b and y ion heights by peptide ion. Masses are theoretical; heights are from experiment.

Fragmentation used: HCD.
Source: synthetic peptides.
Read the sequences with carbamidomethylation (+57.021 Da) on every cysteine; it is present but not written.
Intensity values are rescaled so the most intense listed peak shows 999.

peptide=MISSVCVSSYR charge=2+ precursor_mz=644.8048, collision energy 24
175.119; 21 <y1+>
245.132; 358 <b2+>
332.164; 86 <b3+>
338.182; 18 <y2+>
386.176; 9 <y6++>
419.196; 24 <b4+>
425.214; 50 <y3+>
435.711; 35 <y7++>
479.227; 13 <y8++>
512.246; 146 <y4+>
518.264; 38 <b5+>
522.743; 114 <y9++>
579.285; 52 <y10++>
611.315; 92 <y5+>
678.295; 8 <b6+>
771.345; 484 <y6+>
777.363; 10 <b7+>
864.395; 15 <b8+>
870.414; 123 <y7+>
957.446; 177 <y8+>
1044.478; 999 <y9+>
1157.562; 51 <y10+>

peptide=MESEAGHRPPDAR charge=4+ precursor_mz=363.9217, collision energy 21
175.119; 19 <y1+>
246.156; 342 <y2+>
261.090; 136 <b2+>
278.148; 51 <y5++>
283.488; 88 <y7+++>
302.495; 46 <y8+++>
326.174; 239 <y9+++>
356.198; 83 <y6++>
369.188; 33 <y10+++>
398.199; 999 <y11+++>
424.728; 210 <y7++>
441.213; 600 <y12+++>
453.239; 443 <y8++>
458.236; 30 <y4+>
477.165; 27 <b4+>
488.757; 489 <y9++>
553.279; 176 <y10++>
555.289; 63 <y5+>
596.794; 107 <y11++>
661.316; 24 <y12++>

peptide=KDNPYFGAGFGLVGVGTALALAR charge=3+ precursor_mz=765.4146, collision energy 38
175.119; 475 <y1+>
246.156; 80 <y2+>
358.172; 72 <b3+>
359.240; 81 <y3+>
430.277; 209 <y4+>
543.361; 205 <y5+>
614.398; 190 <y6+>
618.288; 48 <b5+>
712.354; 42 <b14++>
715.446; 179 <y7+>
772.468; 919 <y8+>
822.378; 51 <b7+>
871.536; 154 <y9+>
893.415; 69 <b8+>
928.557; 999 <y10+>
950.437; 151 <b9+>
1027.626; 209 <y11+>
1154.526; 275 <b11+>
1267.611; 104 <b12+>

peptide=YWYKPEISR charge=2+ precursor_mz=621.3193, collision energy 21
175.119; 20 <y1+>
262.151; 20 <y2+>
350.150; 621 <b2+>
375.235; 32 <y3+>
446.748; 216 <y7++>
513.213; 243 <b3+>
539.788; 264 <y8++>
601.330; 999 <y5+>
641.308; 91 <b4+>
729.425; 299 <y6+>
867.404; 68 <b6+>
892.489; 799 <y7+>

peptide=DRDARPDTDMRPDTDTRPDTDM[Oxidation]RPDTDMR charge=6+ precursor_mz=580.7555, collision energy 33
175.119; 248 <y1+>
272.135; 109 <b2+>
306.159; 178 <y2+>
307.654; 148 <b5++>
356.180; 76 <b6++>
387.162; 588 <b3+>
413.694; 326 <b7++>
443.870; 71 <b11+++>
458.199; 61 <b4+>
464.218; 209 <b8++>
476.221; 55 <b12+++>
514.564; 201 <b13+++>
519.229; 284 <y8++>
521.731; 999 <b9++>
522.234; 485 <y4+>
548.246; 118 <b14+++>
574.923; 169 <y14+++>
586.588; 492 <b15+++>
587.251; 349 <b10++>
620.271; 64 <b16+++>
627.266; 106 <y10++>
665.302; 88 <b11++>
733.306; 47 <y12++>
734.314; 56 <y6+>
771.342; 53 <b13++>